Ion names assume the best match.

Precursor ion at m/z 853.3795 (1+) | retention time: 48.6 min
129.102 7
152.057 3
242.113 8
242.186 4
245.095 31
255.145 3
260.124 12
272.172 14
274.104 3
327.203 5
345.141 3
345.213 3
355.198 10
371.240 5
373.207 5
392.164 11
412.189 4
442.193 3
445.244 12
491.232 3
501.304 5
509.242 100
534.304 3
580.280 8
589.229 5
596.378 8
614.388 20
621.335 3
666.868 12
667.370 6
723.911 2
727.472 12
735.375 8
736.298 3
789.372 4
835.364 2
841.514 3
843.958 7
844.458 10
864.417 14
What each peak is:
m/z 412.189: y3+ +M(+15.99)FV
m/z 509.242: y4+ +P
m/z 580.280: y5+ +A
m/z 274.104: b3+ +SAD
m/z 345.141: b4+ +A
m/z 442.193: b5+ +P
m/z 589.229: b6+ +M(+15.99)
m/z 736.298: b7+ +F
m/z 445.244: y4-CH4SO+
m/z 491.232: y4-H2O+
m/z 835.364: parent-H2O+
m/z 392.164: internal-PM(+15.99)F
First choice: SADAPM(+15.99)FV
How sure: 99%
Precursor mass error: +4.1 ppm
Share of listed intensity explained: 41%
Source protein: Glyceraldehyde-3-phosphate dehydrogenase (GAPDH, P04406)
Residues: 125-132
Precursor neutral mass: 852.372 Da

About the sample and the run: Biological source: Homo sapiens. Sample details: strain: C1R.B*35:01; material: B-lymphoblastoid cells; genotype: transfected with HLA-B*35:01; treatment: uninfected; extract: HLA class I peptides immunopurified with W6/32 antibody; fraction: pool 1. These peptides were analyzed without prior protease digestion. The mass spectrometer used for acquisition was Q Exactive.